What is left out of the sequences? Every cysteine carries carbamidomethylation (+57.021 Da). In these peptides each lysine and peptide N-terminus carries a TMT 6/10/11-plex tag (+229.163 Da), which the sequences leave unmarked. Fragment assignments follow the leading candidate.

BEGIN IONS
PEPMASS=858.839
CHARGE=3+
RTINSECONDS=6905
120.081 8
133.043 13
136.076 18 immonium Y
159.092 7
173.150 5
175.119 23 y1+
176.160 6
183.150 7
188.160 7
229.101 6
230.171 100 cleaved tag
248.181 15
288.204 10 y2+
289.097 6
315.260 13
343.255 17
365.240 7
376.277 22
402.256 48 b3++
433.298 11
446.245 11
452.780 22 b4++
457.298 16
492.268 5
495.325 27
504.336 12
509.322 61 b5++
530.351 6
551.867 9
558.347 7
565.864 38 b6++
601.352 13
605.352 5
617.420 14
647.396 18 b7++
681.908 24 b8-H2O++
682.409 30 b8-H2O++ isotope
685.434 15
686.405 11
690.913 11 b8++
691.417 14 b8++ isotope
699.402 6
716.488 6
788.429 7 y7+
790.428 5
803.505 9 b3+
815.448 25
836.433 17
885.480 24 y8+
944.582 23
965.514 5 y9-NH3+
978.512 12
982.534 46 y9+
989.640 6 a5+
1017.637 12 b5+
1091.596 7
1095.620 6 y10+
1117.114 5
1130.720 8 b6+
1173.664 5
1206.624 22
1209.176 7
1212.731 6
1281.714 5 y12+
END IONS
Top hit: KTDTLLYSVLPPSVANELR (0.99)
PTMs: only the fixed ones
Monoisotopic mass: 2573.4834 Da
Bond coverage: 12 of 18
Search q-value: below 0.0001
From protein: Guanylate cyclase soluble subunit beta-1 (Gucy1b1, O54865)
Protein positions: 389-407
Species: Mus musculus

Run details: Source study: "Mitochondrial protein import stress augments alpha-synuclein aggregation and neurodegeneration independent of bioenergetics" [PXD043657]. Sampled organism(s): Mus musculus. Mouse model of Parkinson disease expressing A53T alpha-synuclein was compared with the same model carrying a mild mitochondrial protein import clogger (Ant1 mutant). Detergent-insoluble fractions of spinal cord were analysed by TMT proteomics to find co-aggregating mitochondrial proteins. Triton X-100 insoluble spinal cord fraction, EasyPep trypsin/Lys-C digestion, TMT labelling, pooled, high-pH reversed-phase fractionation into 8 fractions, 135 min nanoLC gradient, Orbitrap Fusion Lumos, MS2 at 50k resolution. Conditions of this sample: material: spinal cord, Triton X-100 insoluble fraction; extract: 0.5% Triton X-100 insoluble fraction. Protease: trypsin. MS/MS acquired on Orbitrap Fusion Lumos.